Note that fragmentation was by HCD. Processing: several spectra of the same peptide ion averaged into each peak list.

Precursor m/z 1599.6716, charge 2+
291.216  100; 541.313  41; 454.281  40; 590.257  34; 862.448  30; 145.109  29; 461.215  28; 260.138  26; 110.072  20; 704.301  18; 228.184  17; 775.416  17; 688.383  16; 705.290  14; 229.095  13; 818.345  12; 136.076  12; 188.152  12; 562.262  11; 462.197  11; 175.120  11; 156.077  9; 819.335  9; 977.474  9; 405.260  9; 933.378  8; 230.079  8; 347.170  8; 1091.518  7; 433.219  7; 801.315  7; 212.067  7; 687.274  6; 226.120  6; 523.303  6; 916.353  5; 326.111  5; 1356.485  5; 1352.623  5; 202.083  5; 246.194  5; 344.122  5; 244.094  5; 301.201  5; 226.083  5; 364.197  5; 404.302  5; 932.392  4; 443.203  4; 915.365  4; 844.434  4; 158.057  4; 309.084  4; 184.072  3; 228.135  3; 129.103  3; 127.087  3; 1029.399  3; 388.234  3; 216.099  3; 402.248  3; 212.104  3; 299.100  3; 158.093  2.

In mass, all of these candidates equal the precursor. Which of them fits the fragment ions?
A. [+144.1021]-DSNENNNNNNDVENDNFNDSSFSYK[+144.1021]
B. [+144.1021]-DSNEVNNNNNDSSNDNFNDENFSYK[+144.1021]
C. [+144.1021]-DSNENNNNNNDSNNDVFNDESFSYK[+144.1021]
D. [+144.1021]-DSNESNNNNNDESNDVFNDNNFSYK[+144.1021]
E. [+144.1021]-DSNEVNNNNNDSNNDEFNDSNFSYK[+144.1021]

Which one? A, [+144.1021]-DSNENNNNNNDVENDNFNDSSFSYK[+144.1021]. Compare the matched b and y ions: 16 for A, 8 for B, 12 for C, 8 for D and 8 for E.

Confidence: confident
Fragment assignments: 291.22 y1 | 454.28 y2 | 541.31 y3 | 688.38 y4 | 775.42 y5 | 862.45 y6 | 977.47 y7 | 1091.52 y8 | 1352.62 y10 | 260.14 b1 | 347.17 b2 | 461.22 b3 | 590.26 b4 | 704.30 b5 | 818.35 b6 | 932.39 b7 | 523.30 y3-H2O | 844.43 y6-H2O | 443.20 b3-H2O | 687.27 b5-NH3 | 801.32 b6-NH3 | 915.37 b7-NH3 | 1029.40 b8-NH3 | 433.22 a3 | 562.26 a4 | 184.07 int(SN-H2O) | 202.08 int(SN) | 216.10 int(NE-CO) | 226.08 int(NE-H2O) | 229.10 int(NN) | 230.08 int(ND) | 244.09 int(NE) | 344.12 int(NND) | 136.08 imm(Y) | 145.11 tag ion | 819.34 b6 M+1